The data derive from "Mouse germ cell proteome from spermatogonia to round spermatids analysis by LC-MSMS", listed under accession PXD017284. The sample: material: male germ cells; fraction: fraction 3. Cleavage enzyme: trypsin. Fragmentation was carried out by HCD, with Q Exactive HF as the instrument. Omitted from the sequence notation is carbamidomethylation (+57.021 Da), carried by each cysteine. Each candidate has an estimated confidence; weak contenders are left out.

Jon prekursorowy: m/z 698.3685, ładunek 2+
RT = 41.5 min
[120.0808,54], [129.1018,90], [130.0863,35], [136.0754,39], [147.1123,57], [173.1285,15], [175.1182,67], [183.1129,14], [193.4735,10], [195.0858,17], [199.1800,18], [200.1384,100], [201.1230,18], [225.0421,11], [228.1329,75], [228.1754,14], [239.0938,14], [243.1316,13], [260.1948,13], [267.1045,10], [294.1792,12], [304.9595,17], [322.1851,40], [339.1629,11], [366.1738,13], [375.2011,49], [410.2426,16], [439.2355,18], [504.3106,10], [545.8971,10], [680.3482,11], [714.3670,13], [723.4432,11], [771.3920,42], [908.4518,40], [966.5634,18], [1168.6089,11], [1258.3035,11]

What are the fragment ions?
| m/z | ion |
|---|---|
| 120.0808 | immonium F |
| 129.1018 | y1-H2O |
| 130.0863 | y1-NH3 |
| 147.1123 | y1 |
| 195.0858 | int(HG) |
| 200.1384 | a2 |
| 228.1329 | b2 |
| 375.2011 | b3 |
| 714.3670 | y6 |
| 771.3920 | y7 |
| 908.4518 | y8 |
| 1168.6089 | y10 |

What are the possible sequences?
1. NIFLHGPDQQVK - 99%

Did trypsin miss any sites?
No, none.